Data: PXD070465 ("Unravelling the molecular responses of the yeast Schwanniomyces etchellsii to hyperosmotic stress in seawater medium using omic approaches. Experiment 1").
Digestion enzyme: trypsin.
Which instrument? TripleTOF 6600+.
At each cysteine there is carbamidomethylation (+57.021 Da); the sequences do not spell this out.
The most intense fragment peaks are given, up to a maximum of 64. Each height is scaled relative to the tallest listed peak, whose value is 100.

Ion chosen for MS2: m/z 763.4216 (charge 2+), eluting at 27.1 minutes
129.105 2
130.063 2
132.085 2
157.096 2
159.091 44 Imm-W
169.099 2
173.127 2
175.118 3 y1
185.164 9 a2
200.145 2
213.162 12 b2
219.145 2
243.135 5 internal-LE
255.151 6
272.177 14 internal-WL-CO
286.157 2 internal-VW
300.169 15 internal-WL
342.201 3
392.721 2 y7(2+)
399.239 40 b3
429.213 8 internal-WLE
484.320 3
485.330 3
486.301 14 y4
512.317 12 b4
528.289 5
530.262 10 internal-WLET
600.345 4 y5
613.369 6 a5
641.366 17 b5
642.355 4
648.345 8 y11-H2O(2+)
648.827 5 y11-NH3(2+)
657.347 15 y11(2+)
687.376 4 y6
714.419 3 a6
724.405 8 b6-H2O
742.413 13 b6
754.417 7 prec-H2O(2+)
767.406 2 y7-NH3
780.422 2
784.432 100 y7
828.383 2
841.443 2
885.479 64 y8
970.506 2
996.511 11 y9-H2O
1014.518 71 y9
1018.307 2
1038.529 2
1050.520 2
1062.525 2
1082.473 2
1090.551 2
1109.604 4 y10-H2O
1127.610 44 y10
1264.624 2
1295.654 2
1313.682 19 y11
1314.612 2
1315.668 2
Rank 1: LVWLETPSNPTLR
Assignment confidence: 99%
Precursor error: -0.9 ppm | Matched intensity: 90% | Measured neutral mass: 1524.829 Da